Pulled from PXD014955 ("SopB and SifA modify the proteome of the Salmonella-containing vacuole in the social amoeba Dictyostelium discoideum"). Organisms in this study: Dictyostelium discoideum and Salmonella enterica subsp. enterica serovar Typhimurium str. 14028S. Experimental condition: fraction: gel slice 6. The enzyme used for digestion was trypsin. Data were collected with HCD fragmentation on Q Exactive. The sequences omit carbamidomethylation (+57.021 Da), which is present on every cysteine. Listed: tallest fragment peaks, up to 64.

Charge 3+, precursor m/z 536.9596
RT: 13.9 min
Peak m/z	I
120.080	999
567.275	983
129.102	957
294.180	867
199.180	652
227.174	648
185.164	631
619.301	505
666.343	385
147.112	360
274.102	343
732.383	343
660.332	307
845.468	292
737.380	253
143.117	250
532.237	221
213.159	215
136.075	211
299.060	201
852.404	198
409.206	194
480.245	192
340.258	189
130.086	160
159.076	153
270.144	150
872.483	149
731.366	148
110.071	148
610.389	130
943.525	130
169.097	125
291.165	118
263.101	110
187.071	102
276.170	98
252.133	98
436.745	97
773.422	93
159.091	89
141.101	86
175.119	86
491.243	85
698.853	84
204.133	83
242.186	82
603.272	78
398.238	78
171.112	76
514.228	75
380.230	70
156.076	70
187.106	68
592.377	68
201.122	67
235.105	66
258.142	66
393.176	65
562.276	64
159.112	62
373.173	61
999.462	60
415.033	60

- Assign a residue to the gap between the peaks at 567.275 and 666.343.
  The interval measures 99.068 and matches valine (V), residue mass 99.068.

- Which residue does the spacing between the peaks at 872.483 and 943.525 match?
  gap=71.042; residue=alanine (A); residue mass=71.037

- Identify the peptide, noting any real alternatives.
  VLKPATFDAVSADFK
Reliability: high

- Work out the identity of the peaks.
  120.08 immonium F, 567.28 y5+, 129.10 y1-H2O+, 294.18 y2+, 185.16 a2+, 666.34 y6+, 147.11 y1+, 274.10 internal-SAD, 737.38 y7+, 143.12 internal-AV-CO, 532.24 internal-PATFD, 213.16 b2+, 852.40 y8+, 409.21 y3+, 480.25 y4+, 130.09 y1-NH3+, 159.08 internal-SA, 270.14 internal-PAT, 872.48 b8+, 610.39 b6+, 943.53 b9+, 169.10 internal-PA, 263.10 internal-FD, 187.07 internal-DA, 276.17 y2-H2O+, 252.13 internal-PAT-H2O, 436.75 b8++, 141.10 internal-PA-CO, 698.85 y13++, 242.19 internal-LK, 603.27 internal-PATFDA, 398.24 internal-KPAT, 171.11 internal-AV, 187.11 internal-VS, 592.38 b6-H2O+, 235.11 internal-FD-CO, 258.14 internal-AVS, 159.11 internal-VS-CO

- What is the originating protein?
  Endothelial monocyte-activating polypeptide II pro-EMAP II family protein (DDB_G0291926, Q54DX3, Dictyostelium discoideum), residues 317 to 331.

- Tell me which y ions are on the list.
  y1, y2, y3, y4, y5, y6, y7, y8 and y13.